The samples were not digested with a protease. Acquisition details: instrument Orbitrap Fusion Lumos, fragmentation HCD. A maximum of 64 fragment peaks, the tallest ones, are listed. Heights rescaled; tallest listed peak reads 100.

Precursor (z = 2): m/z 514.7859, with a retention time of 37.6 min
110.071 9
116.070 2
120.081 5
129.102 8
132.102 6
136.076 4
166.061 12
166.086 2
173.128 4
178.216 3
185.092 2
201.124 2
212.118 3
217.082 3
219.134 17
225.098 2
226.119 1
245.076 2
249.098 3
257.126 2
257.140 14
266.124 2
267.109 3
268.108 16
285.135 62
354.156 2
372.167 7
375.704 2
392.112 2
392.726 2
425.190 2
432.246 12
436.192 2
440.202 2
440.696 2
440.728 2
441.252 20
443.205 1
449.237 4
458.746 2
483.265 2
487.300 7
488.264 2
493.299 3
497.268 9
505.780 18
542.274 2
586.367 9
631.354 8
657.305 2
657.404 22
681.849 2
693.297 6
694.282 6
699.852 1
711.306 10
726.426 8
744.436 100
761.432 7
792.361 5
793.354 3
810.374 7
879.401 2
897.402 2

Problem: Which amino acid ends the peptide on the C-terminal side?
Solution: Residue: leucine or isoleucine (L/I).

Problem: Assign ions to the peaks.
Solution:
  132.102 y1
  487.300 y4
  586.367 y5
  657.404 y6
  744.436 y7
  441.252 y8^2+
  285.135 b2
  372.167 b3
  443.205 b4
  542.274 b5
  449.237 b8^2+
  726.426 y7-H2O
  432.246 y8-H2O^2+
  354.156 b3-H2O
  425.190 b4-H2O
  440.728 b8-NH3^2+
  257.140 a2
  505.780 parent-H2O^2+
  225.098 int HS
  110.071 Imm-H
  120.081 Imm-F

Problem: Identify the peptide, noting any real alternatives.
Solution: FHSAVAQRL
Reliability: 0.99
Runners-up: none in contention